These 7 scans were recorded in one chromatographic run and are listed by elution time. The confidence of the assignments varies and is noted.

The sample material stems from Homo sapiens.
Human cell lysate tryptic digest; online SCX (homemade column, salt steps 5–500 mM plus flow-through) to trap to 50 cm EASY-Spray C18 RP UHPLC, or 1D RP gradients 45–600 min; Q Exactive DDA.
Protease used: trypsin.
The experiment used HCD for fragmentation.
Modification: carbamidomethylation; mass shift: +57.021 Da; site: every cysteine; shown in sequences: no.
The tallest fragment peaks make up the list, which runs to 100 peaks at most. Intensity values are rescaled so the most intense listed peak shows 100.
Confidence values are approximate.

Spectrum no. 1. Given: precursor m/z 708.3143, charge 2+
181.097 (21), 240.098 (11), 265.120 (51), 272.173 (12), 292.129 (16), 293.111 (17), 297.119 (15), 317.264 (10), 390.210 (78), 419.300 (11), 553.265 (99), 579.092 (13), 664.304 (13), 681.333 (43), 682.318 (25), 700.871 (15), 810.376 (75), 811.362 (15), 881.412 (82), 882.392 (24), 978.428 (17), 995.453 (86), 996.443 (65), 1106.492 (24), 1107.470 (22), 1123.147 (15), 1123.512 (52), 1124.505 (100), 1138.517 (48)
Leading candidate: YQQ[+0.9840]NAEQYGGTR
Posterior probability: 0.40
Also possible: YQQN[+0.9840]AEQYGGTR (confidence 0.35); YQ[+0.9840]QNAEQYGGTR (confidence 0.15)
Interpreted peaks (top candidate): b2 = 292.129, y4 = 390.210, y6-NH3 = 664.304, y6 = 681.333, y7 = 810.376, y8 = 881.412, y9-NH3 = 978.428, y9 = 995.453, y10-H2O = 1106.492, y10-NH3 = 1107.470, y10 = 1124.505

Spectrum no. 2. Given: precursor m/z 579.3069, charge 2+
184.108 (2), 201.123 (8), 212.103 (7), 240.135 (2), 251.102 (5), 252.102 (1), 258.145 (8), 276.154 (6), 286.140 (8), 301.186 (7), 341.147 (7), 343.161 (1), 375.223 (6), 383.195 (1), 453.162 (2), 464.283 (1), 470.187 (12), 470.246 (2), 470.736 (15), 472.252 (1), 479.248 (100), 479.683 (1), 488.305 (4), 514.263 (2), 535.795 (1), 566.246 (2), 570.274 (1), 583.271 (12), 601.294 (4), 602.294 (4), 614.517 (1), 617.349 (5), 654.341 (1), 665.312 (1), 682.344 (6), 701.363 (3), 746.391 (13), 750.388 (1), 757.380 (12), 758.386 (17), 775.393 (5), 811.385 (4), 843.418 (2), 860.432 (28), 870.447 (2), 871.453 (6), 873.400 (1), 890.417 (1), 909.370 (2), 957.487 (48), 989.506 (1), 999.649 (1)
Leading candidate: SLPNEEIVQ[+0.9840]K
Posterior probability: 0.99
Elemental formula: C50H84N12O19
Theoretical neutral mass: 1156.5976 Da
Error: +1.4 ppm
Interpreted peaks: internal PN-CO = 184.108, b2 = 201.123, internal PN = 212.103, y2-H2O = 258.145, y2 = 276.154, internal PNE = 341.147, y3 = 375.223, internal PNEE = 470.187, y8-H2O^2+ = 470.246, y8-NH3^2+ = 470.736, y8^2+ = 479.248, y4 = 488.305, internal PNEEI = 583.271, y5 = 617.349, y6 = 746.391, y7 = 860.432, y8 = 957.487

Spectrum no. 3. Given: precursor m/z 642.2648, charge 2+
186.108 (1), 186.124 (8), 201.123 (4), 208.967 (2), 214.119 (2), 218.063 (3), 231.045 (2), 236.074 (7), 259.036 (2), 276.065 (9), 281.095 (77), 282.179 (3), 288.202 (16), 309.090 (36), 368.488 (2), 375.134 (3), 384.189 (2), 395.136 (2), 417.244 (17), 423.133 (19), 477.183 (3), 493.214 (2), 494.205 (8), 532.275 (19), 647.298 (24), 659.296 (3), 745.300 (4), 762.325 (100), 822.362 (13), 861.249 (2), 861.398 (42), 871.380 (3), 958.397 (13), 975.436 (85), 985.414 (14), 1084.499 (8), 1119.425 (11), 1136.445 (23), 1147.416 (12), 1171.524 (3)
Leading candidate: FCN[+0.9840]VDDDELR
Posterior probability: 0.99
Elemental formula: C52H78N14O22S
Theoretical neutral mass: 1282.5136 Da
Error: +1.1 ppm
Interpreted peaks: internal CN[+0.9840] = 276.065, y2 = 288.202, internal CN[+0.9840]V = 375.134, a3 = 395.136, y3 = 417.244, b3 = 423.133, y4 = 532.275, y5 = 647.298, y6-NH3 = 745.300, y6 = 762.325, y7 = 861.398, y9-NH3 = 1119.425, y9 = 1136.445

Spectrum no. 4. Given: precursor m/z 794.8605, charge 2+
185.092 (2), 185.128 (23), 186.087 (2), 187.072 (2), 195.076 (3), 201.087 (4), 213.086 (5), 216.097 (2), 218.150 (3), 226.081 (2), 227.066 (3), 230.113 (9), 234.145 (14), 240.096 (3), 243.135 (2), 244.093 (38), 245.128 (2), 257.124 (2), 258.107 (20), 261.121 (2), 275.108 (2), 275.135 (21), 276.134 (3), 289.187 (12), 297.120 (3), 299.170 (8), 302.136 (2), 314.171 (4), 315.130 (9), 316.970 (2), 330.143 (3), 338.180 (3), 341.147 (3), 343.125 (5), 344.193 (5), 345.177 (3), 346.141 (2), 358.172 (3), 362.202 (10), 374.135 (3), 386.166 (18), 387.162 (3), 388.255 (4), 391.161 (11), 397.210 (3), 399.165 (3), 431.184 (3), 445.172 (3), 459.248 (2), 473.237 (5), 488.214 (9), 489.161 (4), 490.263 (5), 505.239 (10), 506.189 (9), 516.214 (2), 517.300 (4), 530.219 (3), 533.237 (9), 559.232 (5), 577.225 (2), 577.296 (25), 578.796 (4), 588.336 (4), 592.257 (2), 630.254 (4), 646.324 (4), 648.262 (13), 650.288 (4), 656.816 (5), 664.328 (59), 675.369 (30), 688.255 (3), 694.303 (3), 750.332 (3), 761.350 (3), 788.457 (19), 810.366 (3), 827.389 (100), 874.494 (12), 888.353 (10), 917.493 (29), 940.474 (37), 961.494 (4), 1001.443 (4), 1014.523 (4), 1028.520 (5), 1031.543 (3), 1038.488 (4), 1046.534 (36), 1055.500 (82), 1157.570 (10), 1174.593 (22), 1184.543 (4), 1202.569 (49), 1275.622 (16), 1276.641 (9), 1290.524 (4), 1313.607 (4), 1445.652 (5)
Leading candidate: AADQFDIYSSQQSK isolated at M+1
Posterior probability: 0.90
Elemental formula: C68H102N18O26
Theoretical neutral mass: 1586.7213 Da
Interpreted peaks: internal AD = 187.072, internal SQ = 216.097, a3 = 230.113, y2 = 234.145, b3-H2O = 240.096, internal DQ = 244.093, internal QQ = 257.124, b3 = 258.107, internal QF = 276.134, internal ADQ = 315.130, y3-H2O = 344.193, y3-NH3 = 345.177, a4 = 358.172, y3 = 362.202, b4 = 386.166, internal DQF = 391.161, y4-NH3 = 473.237, y4 = 490.263, a5 = 505.239, internal DQFD = 506.189, b5-NH3 = 516.214, b5 = 533.237, y5 = 577.296, b6-H2O = 630.254, y6-H2O = 646.324, b6 = 648.262, y11-H2O^2+ = 656.816, y6 = 664.328, y13-NH3^2+ = 750.332, b7 = 761.350, y7-NH3 = 810.366, y7 = 827.389, y8 = 940.474, y9-NH3 = 1038.488, y9 = 1055.500, y10-H2O = 1184.543, y10 = 1202.569, y11-NH3 = 1313.607, y12 = 1445.652

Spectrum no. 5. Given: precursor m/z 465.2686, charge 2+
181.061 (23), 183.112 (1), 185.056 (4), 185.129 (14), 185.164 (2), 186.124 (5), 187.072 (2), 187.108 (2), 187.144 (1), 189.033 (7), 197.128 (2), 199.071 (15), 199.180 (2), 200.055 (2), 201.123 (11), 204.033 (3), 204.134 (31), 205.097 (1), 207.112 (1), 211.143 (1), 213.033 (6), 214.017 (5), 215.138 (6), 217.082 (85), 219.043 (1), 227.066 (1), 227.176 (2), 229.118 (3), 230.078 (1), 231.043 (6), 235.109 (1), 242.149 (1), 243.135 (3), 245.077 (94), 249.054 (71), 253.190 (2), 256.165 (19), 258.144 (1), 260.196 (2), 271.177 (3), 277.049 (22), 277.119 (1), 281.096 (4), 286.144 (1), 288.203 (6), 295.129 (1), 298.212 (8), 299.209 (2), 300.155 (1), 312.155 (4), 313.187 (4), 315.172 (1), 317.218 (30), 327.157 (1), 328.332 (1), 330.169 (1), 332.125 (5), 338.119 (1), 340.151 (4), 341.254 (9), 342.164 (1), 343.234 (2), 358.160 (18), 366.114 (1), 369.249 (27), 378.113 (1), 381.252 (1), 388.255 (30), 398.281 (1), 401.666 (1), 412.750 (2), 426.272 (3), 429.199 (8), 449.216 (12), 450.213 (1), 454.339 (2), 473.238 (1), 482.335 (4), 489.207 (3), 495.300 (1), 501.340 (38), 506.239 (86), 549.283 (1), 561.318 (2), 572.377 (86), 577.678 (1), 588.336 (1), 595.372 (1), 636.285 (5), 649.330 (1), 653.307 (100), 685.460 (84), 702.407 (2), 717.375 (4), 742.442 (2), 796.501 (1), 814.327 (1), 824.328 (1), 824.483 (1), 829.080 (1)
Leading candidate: DQ[+0.9840]LALAIGK
Posterior probability: 0.99
Elemental formula: C41H72N10O14
Theoretical neutral mass: 928.5229 Da
Error: -0.3 ppm
Interpreted peaks: internal LA = 185.129, y2-H2O = 186.124, y2-NH3 = 187.108, y2 = 204.134, internal Q[+0.9840]L-CO = 215.138, a2 = 217.082, b2-H2O = 227.066, internal AIG = 242.149, internal Q[+0.9840]L = 243.135, b2 = 245.077, internal ALA = 256.165, internal LAL = 298.212, y3-H2O = 299.209, y3 = 317.218, a3 = 330.169, b3-H2O = 340.151, y7^2+ = 343.234, b3 = 358.160, internal LALA = 369.249, y4 = 388.255, b4 = 429.199, y5 = 501.340, y6 = 572.377, y7 = 685.460

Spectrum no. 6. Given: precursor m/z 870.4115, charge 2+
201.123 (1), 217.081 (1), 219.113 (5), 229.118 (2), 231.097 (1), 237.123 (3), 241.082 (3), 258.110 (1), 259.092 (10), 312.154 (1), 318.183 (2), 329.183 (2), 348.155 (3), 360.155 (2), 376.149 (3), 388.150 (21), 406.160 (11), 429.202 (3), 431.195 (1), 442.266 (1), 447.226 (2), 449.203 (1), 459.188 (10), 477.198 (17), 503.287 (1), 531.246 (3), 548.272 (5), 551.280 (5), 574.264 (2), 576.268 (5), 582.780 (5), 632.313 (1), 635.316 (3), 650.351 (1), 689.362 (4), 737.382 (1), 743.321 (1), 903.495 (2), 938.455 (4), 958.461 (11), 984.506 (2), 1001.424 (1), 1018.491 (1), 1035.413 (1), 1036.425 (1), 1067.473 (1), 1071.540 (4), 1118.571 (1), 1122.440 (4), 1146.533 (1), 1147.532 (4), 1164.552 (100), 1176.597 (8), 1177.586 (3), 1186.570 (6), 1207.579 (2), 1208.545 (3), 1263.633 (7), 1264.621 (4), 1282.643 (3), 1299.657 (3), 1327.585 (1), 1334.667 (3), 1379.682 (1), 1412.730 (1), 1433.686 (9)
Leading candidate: EEFAVPENSSVQ[+0.9840]QFK
Posterior probability: 0.60
Also possible: EEFAVPENSSVQQ[+0.9840]FK (confidence 0.35)
Interpreted peaks (top candidate): internal VQ[+0.9840]-CO = 201.123, internal FA = 219.113, internal VQ[+0.9840] = 229.118, a2 = 231.097, b2-H2O = 241.082, internal Q[+0.9840]Q = 258.110, b2 = 259.092, internal FAV = 318.183, internal EFA = 348.155, b3-H2O = 388.150, b3 = 406.160, internal EFAV = 447.226, a4 = 449.203, b4-H2O = 459.188, b4 = 477.198, a5 = 548.272, y4 = 551.280, y10-NH3^2+ = 574.264, b5 = 576.268, y10^2+ = 582.780, y11^2+ = 632.313, y5 = 650.351, y6 = 737.382, y8 = 938.455, y10-H2O = 1146.533, y10-NH3 = 1147.532, y10 = 1164.552, y11 = 1263.633, y12 = 1334.667

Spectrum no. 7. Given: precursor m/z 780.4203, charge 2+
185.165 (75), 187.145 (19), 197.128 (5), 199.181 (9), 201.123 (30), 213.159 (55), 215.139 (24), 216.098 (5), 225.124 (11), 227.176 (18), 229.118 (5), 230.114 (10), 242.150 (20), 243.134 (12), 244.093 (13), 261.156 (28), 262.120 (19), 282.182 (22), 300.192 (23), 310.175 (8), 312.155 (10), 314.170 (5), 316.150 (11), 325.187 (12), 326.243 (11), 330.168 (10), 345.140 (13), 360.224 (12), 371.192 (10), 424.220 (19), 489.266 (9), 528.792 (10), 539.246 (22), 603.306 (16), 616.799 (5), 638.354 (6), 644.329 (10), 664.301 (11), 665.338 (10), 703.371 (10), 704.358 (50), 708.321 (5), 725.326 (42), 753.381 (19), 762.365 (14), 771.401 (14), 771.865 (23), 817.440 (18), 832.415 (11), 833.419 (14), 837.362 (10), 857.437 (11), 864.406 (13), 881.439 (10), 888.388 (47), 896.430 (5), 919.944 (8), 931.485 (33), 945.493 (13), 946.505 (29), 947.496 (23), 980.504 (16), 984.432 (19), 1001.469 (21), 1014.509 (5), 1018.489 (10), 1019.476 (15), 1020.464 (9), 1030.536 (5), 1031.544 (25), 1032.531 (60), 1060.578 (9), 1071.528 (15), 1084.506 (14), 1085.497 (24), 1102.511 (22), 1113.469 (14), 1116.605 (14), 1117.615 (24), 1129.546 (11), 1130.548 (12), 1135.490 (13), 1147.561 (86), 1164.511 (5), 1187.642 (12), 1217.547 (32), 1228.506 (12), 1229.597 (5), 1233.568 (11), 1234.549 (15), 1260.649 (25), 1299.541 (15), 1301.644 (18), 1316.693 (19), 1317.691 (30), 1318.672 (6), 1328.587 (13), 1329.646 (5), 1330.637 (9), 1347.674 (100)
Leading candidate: VLSLDTNITNQ[+0.9840]VNK
Posterior probability: 0.90
Also possible: VLSLDTNITN[+0.9840]QVNK (confidence 0.05)
Elemental formula: C66H114N18O25
Theoretical neutral mass: 1558.8203 Da
Error: +3.7 ppm
Interpreted peaks (top candidate): a2 = 185.165, b2 = 213.159, y2 = 261.156, b3-H2O = 282.182, b3 = 300.192, internal LDT-H2O = 312.155, internal SLD = 316.150, internal LDT = 330.168, internal TNQ[+0.9840] = 345.140, y3 = 360.224, y4 = 489.266, y5 = 603.306, y12-H2O^2+ = 665.338, y6 = 704.358, y7 = 817.440, y8 = 931.485, y9 = 1032.531, y10-H2O = 1129.546, y10-H2O 13C = 1130.548, y10 = 1147.561, y11 = 1260.649, y12-NH3 = 1330.637, y12 = 1347.674